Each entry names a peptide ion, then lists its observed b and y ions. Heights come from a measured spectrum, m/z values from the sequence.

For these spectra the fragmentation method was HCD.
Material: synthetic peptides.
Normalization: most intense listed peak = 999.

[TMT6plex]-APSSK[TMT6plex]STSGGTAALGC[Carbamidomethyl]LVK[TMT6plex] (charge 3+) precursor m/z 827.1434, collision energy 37
301.207	759	b1
376.276	999	y1
465.295	90	b5++
475.344	430	y2
485.292	30	b3
508.811	60	b6++
559.335	90	b7++
572.324	40	b4
588.428	230	y3
602.851	90	b8++
631.361	110	b9++
659.872	140	b10++
710.396	400	b11++
732.408	90	y13++
745.914	529	b12++
748.459	150	y4
781.433	599	b13++
805.480	569	y5
837.975	250	b14++
866.486	130	b15++
918.564	180	y6
929.582	10	b5
946.501	120	b16++
989.602	160	y7
998.069	20	y16++
1003.043	70	b17++
1052.577	40	b18++
1060.639	70	y8
1090.111	240	y18++
1218.708	20	y10
1275.729	40	y11
1362.761	20	y12
1419.784	20	b11

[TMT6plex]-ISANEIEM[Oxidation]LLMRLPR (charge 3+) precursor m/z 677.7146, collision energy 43
175.119	395	y1
271.182	35	y4++
272.172	256	y2
336.702	46	y5++
343.254	302	b1
385.256	151	y3
393.244	46	y6++
430.286	209	b2
449.786	116	y7++
501.323	244	b3
541.357	35	y4
615.366	581	b4
672.397	70	y5
744.409	999	b5
785.481	70	y6
857.493	186	b6
986.536	186	b7

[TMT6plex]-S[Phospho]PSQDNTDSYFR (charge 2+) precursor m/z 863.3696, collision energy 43
175.119	999	y1
322.187	120	y2
397.169	130	b1
485.251	80	y3
494.221	120	b2
572.283	659	y4
581.253	10	b3
687.310	50	y5
788.357	30	y6
824.339	20	b5
902.400	160	y7
1017.427	20	y8
1145.486	10	y9
1232.518	10	y10
1329.571	40	y11

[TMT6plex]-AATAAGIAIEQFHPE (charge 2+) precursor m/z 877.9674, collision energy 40
148.060	10	y1
245.113	549	y2
301.207	230	b1
372.244	200	b2
382.172	110	y3
473.292	230	b3
544.329	290	b4
615.366	280	b5
672.388	999	b6
785.472	440	b7
856.509	619	b8
969.593	130	b9
1098.636	140	b10
1226.694	60	b11

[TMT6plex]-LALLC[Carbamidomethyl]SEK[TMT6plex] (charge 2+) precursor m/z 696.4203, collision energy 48
343.254	789	b1
376.276	280	y1
414.291	999	b2
505.318	70	y2
527.375	430	b3
592.350	120	y3
640.460	100	b4
752.381	90	y4
800.490	30	b5
865.465	40	y5
978.549	10	y6
1049.586	20	y7

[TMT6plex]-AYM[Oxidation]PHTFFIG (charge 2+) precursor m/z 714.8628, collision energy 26
189.123	10	y2
301.207	10	b1
336.192	10	y3
409.713	20	y7++
423.212	110	b5++
473.736	280	b6++
547.271	410	b7++
584.308	10	y5
611.306	90	b3
620.805	999	b8++
677.347	509	b9++
818.420	30	y7
845.418	70	b5
946.465	20	b6
1093.534	10	b7

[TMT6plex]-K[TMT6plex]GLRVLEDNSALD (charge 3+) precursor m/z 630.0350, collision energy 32
134.045	51	y1
247.129	367	y2
294.218	10	b1++
563.397	31	b6++
587.428	20	b1
627.919	61	b7++
685.432	408	b8++
742.453	357	b9++
785.969	867	b10++
821.488	999	b11++
878.030	20	b12++

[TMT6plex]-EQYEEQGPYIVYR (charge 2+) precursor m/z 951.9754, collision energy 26
175.119	849	y1
338.182	410	y2
359.213	999	b1
437.251	420	y3
487.271	719	b2
550.335	170	y4
650.335	500	b3
713.398	100	y5
779.377	749	b4
810.451	210	y6
867.472	659	y7
908.420	969	b5
995.531	679	y8
1036.479	829	b6
1093.500	669	b7
1124.573	709	y9
1253.616	440	y10
1416.679	559	y11
1466.700	240	b10
1728.832	300	b12

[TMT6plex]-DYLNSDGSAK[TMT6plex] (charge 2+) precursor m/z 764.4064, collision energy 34
345.197	769	b1
376.276	450	y1
447.313	160	y2
508.260	490	b2
534.345	80	y3
591.366	999	y4
621.345	350	b3
706.393	150	y5
735.387	220	b4
793.425	210	y6
822.419	80	b5
907.468	250	y7
937.446	450	b6
994.468	40	b7
1020.552	100	y8
1081.500	70	b8
1152.537	50	b9
1183.616	100	y9

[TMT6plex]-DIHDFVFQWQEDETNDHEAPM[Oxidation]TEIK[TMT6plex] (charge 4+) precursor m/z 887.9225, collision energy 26
345.197	40	b1
355.687	190	b4++
376.276	170	y1
429.221	460	b5++
458.281	20	b2
478.756	659	b6++
482.273	350	y6++
489.360	130	y2
517.791	30	y7++
552.290	330	b7++
595.340	40	b3
616.319	999	b8++
618.402	50	y3
650.842	50	y9++
708.356	20	y10++
709.359	270	b9++
710.367	150	b4
719.450	80	y4
765.377	60	y11++
773.388	380	b10++
815.901	120	y12++
816.039	20	y18+++
837.909	210	b11++
839.038	50	b18+++
857.435	120	b5
862.717	60	b19+++
865.062	60	y19+++
866.485	60	y5
880.422	160	y13++
895.423	110	b12++
937.936	290	y14++
956.504	250	b6
959.944	50	b13++
963.538	200	y6
1002.457	460	y15++
1020.777	30	b23+++
1058.471	170	b24+++
1066.486	320	y16++
1067.489	60	b15++
1103.572	100	b7
1159.526	320	y17++
1223.555	60	y18++
1231.631	110	b8
1293.572	120	b19++
1297.089	110	y19++

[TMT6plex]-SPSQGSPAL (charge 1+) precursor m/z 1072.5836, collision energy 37
203.139	30	y2
300.192	300	y3
317.202	999	b1
387.224	40	y4
414.255	20	b2
501.287	280	b3
572.304	20	y6
629.346	350	b4
686.367	470	b5
756.389	110	y8
773.399	480	b6
870.452	30	b7
941.489	80	b8

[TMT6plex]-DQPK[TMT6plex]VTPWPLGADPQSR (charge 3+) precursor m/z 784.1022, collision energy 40
175.119	110	y1
262.151	30	y2
345.197	200	b1
464.287	140	b4++
473.256	120	b2
487.262	999	y4
513.821	100	b5++
564.345	150	b6++
570.308	10	b3
612.871	20	b7++
705.911	40	b8++
730.348	30	y7
927.566	30	b4
940.485	70	y9
1026.635	20	b5
1223.617	20	y11

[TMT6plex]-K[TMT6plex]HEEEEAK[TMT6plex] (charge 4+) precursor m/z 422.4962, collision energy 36
242.167	70	b2+++
285.181	170	b3+++
294.218	250	b1++
328.196	250	b4+++
362.747	999	b2++
371.210	110	b5+++
376.276	969	y1
427.268	729	b3++
447.313	799	y2
491.790	500	b4++
556.311	390	b5++
576.355	290	y3
587.428	40	b1
620.832	50	b6++
705.398	50	y4